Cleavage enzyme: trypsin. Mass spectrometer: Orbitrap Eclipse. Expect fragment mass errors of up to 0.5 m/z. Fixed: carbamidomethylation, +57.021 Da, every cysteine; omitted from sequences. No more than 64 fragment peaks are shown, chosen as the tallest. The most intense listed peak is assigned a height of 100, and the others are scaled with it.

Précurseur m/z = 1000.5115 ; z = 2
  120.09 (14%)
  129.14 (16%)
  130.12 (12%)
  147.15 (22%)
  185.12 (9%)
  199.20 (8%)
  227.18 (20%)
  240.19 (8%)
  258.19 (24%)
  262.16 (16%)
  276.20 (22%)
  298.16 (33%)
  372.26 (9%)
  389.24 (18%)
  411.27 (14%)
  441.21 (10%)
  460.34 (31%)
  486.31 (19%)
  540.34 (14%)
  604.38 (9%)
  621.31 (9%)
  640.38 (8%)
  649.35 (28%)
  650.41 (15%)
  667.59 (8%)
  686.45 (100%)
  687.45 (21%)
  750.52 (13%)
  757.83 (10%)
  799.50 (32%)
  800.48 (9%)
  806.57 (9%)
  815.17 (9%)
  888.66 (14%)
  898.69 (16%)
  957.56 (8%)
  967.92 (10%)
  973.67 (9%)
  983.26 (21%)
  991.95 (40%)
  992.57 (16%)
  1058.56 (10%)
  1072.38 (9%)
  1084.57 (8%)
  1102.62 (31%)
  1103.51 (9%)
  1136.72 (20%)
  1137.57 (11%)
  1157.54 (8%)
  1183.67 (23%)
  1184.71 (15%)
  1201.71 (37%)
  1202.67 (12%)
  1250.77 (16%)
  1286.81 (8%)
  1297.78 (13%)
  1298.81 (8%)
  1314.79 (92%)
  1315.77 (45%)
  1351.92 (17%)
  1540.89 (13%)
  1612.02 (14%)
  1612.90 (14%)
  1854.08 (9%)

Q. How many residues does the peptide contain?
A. Number of residues: 17.

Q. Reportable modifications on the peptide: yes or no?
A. Yes, list cyclisation to pyroglutamate on the N-terminus.

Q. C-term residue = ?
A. K (lysine).

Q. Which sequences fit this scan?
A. [Gln->pyro-Glu]-QIFNYTNHTVLPEALEK, high, 99%

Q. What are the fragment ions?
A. 686.45 [y6], 1314.79 [b11], 1315.77 [b11 M+1], 991.95 [p-H2O++], 1201.71 [b10], 799.50 [y7], 1102.62 [b9], 460.34 [y4], 649.35 [b5], 258.19 [y2-H2O], 1183.67 [b10-H2O], 147.15 [y1], 276.20 [y2], 687.45 [y6 M+1], 1136.72 [y10], 486.31 [b4], 389.24 [y3], 1351.92 [y12], 1250.77 [y11], 898.69 [y8], 129.14 [y1-H2O], 1184.71 [b10-H2O M+1], 650.41 [b5 M+1], 888.66 [y15++], 120.09 [imm. F], 1297.78 [b11-NH3], 1540.89 [b13], 750.52 [b6], 1202.67 [b10 M+1], 1137.57 [y10 M+1], 621.31 [a5], 1103.51 [b9 M+1], 372.26 [b3], 800.48 [y7 M+1], 1854.08 [b16], 815.17 [y14++], 667.59 [y12-H2O++], 1298.81 [b11-NH3 M+1], 1084.57 [b9-H2O]

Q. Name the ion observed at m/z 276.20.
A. The peak at m/z 276.20 is assigned to y2, which represents the last 2 residues (EK), charge 1+.

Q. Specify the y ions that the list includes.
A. y1, y2, y3, y4, y6, y7, y8, y10, y11, y12, y14 and y15.

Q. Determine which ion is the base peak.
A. Ion y6 is the peak at m/z 686.45: the last 6 residues (PEALEK), charge 1+.

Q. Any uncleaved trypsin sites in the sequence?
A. None present.